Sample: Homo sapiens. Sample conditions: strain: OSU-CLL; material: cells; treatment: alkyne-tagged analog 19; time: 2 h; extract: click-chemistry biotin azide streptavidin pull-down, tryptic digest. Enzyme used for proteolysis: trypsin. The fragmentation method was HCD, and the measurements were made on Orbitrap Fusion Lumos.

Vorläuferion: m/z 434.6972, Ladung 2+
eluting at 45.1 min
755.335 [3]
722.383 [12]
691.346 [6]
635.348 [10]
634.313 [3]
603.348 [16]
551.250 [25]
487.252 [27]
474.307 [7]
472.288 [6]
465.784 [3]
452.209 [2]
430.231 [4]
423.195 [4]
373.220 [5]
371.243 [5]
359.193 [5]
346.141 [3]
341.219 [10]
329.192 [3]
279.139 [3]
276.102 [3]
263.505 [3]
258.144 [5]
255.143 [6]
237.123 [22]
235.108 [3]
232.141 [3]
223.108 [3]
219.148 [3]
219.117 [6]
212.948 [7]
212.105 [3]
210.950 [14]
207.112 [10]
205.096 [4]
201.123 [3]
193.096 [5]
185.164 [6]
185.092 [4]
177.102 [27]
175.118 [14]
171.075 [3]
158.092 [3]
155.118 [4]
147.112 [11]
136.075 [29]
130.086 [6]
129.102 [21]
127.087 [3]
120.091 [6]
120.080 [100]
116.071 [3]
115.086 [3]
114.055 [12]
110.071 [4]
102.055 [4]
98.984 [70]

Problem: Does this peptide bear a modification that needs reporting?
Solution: Yes. Mods: acetylation on the N-terminus and oxidation on M6.

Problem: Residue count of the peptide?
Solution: The peptide has 8 residues.

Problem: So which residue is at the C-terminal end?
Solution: Lysine, K.

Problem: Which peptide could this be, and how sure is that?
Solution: {"(ac)-AGFGAM(ox)EK": 0.99}

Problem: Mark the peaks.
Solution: 147.112 is y(1), 423.195 is y(3), 551.250 is y(5), 755.335 is y(7), 114.055 is b(1), 171.075 is b(2), 129.102 is y(1)-H2O, 130.086 is y(1)-NH3, 258.144 is y(2)-H2O, 359.193 is y(3)-CH4SO, 430.231 is y(4)-CH4SO, 487.252 is y(5)-CH4SO, 276.102 is int. GAM(ox), 102.055 is imm(E), 120.080 is imm(F)

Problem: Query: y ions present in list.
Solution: y1, y3, y5 and y7.

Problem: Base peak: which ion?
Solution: For m/z 120.080, the assignment is imm(F): the immonium ion of phenylalanine.

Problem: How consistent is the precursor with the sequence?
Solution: theoretical_mz=434.6971; error=+0.2 ppm.